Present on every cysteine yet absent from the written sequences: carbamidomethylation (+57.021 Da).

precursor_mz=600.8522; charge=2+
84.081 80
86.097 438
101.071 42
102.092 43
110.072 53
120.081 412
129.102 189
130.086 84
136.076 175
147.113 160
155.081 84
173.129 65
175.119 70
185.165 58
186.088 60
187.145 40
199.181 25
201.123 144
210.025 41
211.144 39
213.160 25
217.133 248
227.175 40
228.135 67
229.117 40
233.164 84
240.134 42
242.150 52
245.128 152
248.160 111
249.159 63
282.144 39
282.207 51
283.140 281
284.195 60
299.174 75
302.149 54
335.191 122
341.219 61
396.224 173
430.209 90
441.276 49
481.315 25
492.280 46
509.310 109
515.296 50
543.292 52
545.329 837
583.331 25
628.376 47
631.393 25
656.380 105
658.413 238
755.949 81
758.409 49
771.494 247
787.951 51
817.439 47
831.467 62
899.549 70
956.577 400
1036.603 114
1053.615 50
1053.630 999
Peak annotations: 147.113 (y1 +K) | 248.160 (y2 +T) | 335.191 (y3 +S) | 545.329 (y5 +PL) | 658.413 (y6 +I) | 771.494 (y7 +L) | 899.549 (y8 +Q) | 956.577 (y9 +G) | 1053.630 (y10 +P) | 245.128 (b2 +FP) | 302.149 (b3 +G) | 430.209 (b4 +Q) | 543.292 (b5 +L) | 656.380 (b6 +I) | 129.102 (y1-18) | 130.086 (y1-17) | 441.276 (y8-18^2+) | 217.133 (a2) | 515.296 (a5) | 155.081 (internal PG) | 173.129 (internal LS-28) | 186.088 (internal GQ) | 199.181 (internal LI-28) | 201.123 (internal LS) | 211.144 (internal IP) | 227.175 (internal LI) | 242.150 (internal QL) | 283.140 (internal PGQ) | 299.174 (internal GQL) | 396.224 (internal PGQL) | 509.310 (internal PGQLI) | 84.081 (imm. K-17) | 86.097 (imm. L/I) | 101.071 (imm. Q) | 120.081 (imm. F)
Candidates, best first:
#1 FPGQLIPLSTK 0.99
Modifications: none | Chemical formula: C57H93N13O15 | Matched intensity: 80% | Bonds covered: 9 of 10 | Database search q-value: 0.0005 | Observed mass: 1199.690 Da

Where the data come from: The sample material stems from Arabidopsis thaliana. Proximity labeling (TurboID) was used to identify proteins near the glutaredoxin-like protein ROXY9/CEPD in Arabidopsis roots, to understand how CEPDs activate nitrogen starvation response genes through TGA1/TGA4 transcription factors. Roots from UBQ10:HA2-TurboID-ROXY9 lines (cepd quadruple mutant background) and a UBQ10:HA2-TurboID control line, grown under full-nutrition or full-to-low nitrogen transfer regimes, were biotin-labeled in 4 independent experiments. Proteolysis: trypsin. Run on Q Exactive HF. These are deconvoluted peaks, so an ion of higher charge, the precursor included, can appear at its 1+ m/z.